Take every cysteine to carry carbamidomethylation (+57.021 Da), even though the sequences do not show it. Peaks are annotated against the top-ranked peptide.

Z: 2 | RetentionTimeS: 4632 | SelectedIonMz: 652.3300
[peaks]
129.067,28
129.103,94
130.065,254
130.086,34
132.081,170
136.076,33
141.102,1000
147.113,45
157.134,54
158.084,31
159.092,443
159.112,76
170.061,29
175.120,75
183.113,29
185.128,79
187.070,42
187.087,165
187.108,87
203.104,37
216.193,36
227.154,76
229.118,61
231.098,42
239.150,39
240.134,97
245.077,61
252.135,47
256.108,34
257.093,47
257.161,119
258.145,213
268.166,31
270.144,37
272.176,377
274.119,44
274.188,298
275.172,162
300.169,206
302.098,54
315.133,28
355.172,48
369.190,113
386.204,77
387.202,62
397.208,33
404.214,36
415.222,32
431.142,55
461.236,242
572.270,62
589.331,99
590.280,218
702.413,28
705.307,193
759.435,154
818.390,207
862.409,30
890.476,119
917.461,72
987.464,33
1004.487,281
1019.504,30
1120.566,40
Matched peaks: y1+ 147.113; y2+ 275.172; y3+ 404.214; y4+ 461.236; y5+ 590.280; y6+ 705.307; y7+ 818.390; y8+ 917.461; y9+ 1004.487; b2+ 300.169; b3+ 387.202; y1-H2O+ 129.103; y1-NH3+ 130.086; y2-H2O+ 257.161; y2-NH3+ 258.145; y3-H2O+ 386.204; y5-H2O+ 572.270; y9-NH3+ 987.464; b3-H2O+ 369.190; a2+ 272.176; int SV-CO 159.112; int EG 187.070; int SV 187.108; int LD 229.118; int DE 245.077; int WS-H2O 256.108; int WS 274.119; int DEG 302.098; int GEQ 315.133; int DEGE 431.142; Imm-W 159.092
Proposed sequence: IWSVLDEGEQK, near certain, 99%
Molecular formula: C58H90N14O20 | Calculated mass: 1302.6456 Da | Precursor mass error: -0.1 ppm | Explained intensity: 53% | Backbone bonds with an ion: 9 of 10 | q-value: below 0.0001 | Taxon: Proteus mirabilis | Observed mass: 1302.645 Da
Another precursor seems to contribute: LATEMGIVTDVR [z=2] - y1+ 175.120; b2+ 185.128; y2+ 274.188; b4+ 415.222; y5+ 589.331; y6+ 702.413; y7+ 759.435; y8+ 890.476; y10+ 1120.566

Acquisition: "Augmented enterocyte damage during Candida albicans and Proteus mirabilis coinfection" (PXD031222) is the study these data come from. The study's record names Candida albicans and Proteus mirabilis HI4320. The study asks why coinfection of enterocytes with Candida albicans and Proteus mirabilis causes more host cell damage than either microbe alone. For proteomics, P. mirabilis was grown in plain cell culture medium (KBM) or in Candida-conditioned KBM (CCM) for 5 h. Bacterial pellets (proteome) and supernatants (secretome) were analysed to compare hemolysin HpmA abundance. Sample details: strain: HI4320; medium: KBM cell culture medium; treatment: none (unconditioned medium); time: 5 h. The protease here was trypsin. Data acquired on Q Exactive HF.